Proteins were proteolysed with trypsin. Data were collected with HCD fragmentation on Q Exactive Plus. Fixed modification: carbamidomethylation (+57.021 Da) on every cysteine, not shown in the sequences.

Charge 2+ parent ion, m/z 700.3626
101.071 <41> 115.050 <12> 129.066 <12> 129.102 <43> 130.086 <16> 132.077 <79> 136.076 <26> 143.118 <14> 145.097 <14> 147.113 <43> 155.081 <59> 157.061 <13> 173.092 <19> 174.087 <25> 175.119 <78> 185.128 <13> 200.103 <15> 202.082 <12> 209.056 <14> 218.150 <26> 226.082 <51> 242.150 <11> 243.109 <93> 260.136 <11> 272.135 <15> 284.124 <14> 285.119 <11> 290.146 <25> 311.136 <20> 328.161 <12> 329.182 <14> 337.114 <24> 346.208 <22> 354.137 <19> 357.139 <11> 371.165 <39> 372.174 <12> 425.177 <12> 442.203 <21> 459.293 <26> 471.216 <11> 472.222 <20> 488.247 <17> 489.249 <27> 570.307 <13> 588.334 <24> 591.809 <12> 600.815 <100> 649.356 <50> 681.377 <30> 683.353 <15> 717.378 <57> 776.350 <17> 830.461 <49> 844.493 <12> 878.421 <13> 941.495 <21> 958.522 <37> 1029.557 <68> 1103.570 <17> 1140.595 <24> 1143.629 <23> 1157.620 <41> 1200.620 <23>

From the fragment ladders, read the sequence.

The uncharged mass of the precursor at m/z 700.3626 (2+) is 1398.711 Da.

y series read C-terminus first; origin at water plus a proton (19.018):
y1 147.113: +128.095 = K
y2 218.150: +71.037 = A
y3 346.208: +128.058 = Q
y4 459.293: +113.085 = L/I
y5 588.334: +129.041 = E
y6 717.378: +129.044 = E
y7 830.461: +113.083 = L/I
y8 958.522: +128.061 = Q
y9 1029.557: +71.035 = A
y10 1157.620: +128.063 = Q
From the last y ion up to MH+: 242.10 = a gap that could be N + Q

b-ion series, N-terminus onward, starting at 1.007 (a proton):
b2 243.109: +242.102 = a gap that could be N + Q
b3 371.165: +128.056 = Q
b4 442.203: +71.038 = A
b6 683.353: +241.150 = a gap that could be L/I + Q

From these steps alone: [242.102]QAQLEELQAK. Mass does not tell L from I, so L stands for either.

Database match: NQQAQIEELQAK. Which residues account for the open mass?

The gap of 242.102 is NQ, calculated 242.102.
The peptide's calculated mass is 1398.710 Da.

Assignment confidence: 0.99
Assignments: 147.113 [y1] | 218.150 [y2] | 346.208 [y3] | 459.293 [y4] | 588.334 [y5] | 717.378 [y6] | 830.461 [y7] | 958.522 [y8] | 1029.557 [y9] | 1157.620 [y10] | 243.109 [b2] | 371.165 [b3] | 442.203 [b4] | 683.353 [b6] | 129.102 [y1-H2O] | 130.086 [y1-NH3] | 329.182 [y3-NH3] | 941.495 [y8-NH3] | 1140.595 [y10-NH3] | 570.307 [y10-H2O²⁺] | 226.082 [b2-NH3] | 354.137 [b3-NH3] | 425.177 [b4-NH3] | 200.103 [int. QA] | 242.150 [int. QI] | 328.161 [int. QQA] | 372.174 [int. IEE] | 101.071 [imm(Q)]